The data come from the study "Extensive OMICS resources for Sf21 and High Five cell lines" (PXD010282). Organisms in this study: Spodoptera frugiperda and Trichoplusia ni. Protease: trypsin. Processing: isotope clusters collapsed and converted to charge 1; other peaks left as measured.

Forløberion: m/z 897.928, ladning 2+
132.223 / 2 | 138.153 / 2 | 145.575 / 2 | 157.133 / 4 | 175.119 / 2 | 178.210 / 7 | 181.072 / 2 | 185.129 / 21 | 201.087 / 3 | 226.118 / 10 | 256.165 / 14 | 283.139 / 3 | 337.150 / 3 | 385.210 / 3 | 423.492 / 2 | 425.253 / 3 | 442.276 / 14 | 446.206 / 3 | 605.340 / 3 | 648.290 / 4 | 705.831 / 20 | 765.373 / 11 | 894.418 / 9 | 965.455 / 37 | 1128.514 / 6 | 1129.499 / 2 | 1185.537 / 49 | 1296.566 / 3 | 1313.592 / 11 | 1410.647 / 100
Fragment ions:
157.133  a2
175.119  y1
185.129  b2
201.087  AE internal
226.118  PQ internal
256.165  b3
283.139  PQG internal
385.210  b4
425.253  y4-NH3
442.276  y4
446.206  PQGY internal
605.340  y5
648.290  y11-H2O++
705.831  y12++
765.373  y6
894.418  y7
965.455  y8
1128.514  y9
1185.537  y10
1296.566  y11-NH3
1313.592  y11
1410.647  y12
Likeliest peptide: LAAEPQGYAEC[+57.0215]YPGLR, confident, 99%
PTMs: carbamidomethylation on C11
Molecular formula: C79H119N21O25S
Theoretical neutral mass: 1793.8407 Da
Share of listed intensity explained: 94%
Cleavages seen: 12 of 15